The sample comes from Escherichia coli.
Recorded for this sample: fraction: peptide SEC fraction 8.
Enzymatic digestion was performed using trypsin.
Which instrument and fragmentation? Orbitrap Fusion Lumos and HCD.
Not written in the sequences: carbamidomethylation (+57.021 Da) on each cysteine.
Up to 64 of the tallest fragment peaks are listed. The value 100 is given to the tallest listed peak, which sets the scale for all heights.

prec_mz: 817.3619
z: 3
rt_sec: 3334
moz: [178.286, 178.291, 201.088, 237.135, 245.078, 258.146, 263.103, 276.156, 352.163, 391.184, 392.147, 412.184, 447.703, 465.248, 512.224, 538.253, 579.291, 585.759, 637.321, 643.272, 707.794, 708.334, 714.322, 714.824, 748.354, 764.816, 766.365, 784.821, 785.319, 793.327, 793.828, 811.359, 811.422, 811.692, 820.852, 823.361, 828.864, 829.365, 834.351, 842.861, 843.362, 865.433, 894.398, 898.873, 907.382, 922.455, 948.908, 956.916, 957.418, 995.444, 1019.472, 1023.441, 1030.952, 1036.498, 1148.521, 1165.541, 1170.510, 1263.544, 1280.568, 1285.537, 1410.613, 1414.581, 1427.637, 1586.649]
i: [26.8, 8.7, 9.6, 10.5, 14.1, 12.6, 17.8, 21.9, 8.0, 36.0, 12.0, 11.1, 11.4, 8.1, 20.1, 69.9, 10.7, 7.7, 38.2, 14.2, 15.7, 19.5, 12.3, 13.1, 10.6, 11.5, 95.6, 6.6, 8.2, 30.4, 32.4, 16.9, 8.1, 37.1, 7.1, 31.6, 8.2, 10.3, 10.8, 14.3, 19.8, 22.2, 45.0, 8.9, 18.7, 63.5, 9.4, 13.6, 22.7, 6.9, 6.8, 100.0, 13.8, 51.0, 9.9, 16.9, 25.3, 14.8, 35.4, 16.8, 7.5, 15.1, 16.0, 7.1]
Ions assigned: 276.156 (y2 +EK), 391.184 (y3 +D), 538.253 (y4 +F), 637.321 (y5 +V), 766.365 (y6 +E), 865.433 (y7 +V), 922.455 (y8 +G), 1036.498 (y9 +N), 1165.541 (y10 +E), 1280.568 (y11 +D), 1427.637 (y12 +F), 714.322 (y12++), 237.135 (b2 +VH), 352.163 (b3 +D), 465.248 (b4 +L), 579.291 (b5 +N), 708.334 (b6 +E), 823.361 (b7 +D), 412.184 (b7++), 894.398 (b8 +A), 447.703 (b8++), 1023.441 (b9 +E), 512.224 (b9++), 1170.510 (b10 +F), 585.759 (b10++), 1285.537 (b11 +D), 643.272 (b11++), 1414.581 (b12 +E), 707.794 (b12++), 764.816 (b13++ +N), 793.327 (b14++ +G), 842.861 (b15++ +V), 907.382 (b16++ +E), 956.916 (b17++ +V), 258.146 (y2-H2O), 748.354 (y6-H2O), 1019.472 (y9-NH3), 1148.521 (y10-NH3), 1263.544 (y11-NH3), 1410.613 (y12-NH3), 834.351 (b15-NH3++), 898.873 (b16-NH3++), 995.444 (a9), 811.359 (parent-H2O+++), 811.692 (parent-NH3+++), 201.088 (int(AE)), 245.078 (int(ED)), 263.103 (int(FD)), 392.147 (int(EFD)), 714.824 (y12++ isotope), 793.828 (b14++ isotope), 843.362 (b15++ isotope), 957.418 (b17++ isotope)
Putative peptide: VHDLNEDAEFDENGVEVFDEK
Confidence: 0.99
Close rivals: none close
Mods: none | Theoretical neutral mass: 2449.0557 Da | Mass error: +3.3 ppm | Explained intensity: 91% | From protein: RNA polymerase sigma factor RpoS (rpoS, P13445) | Residues: 8-28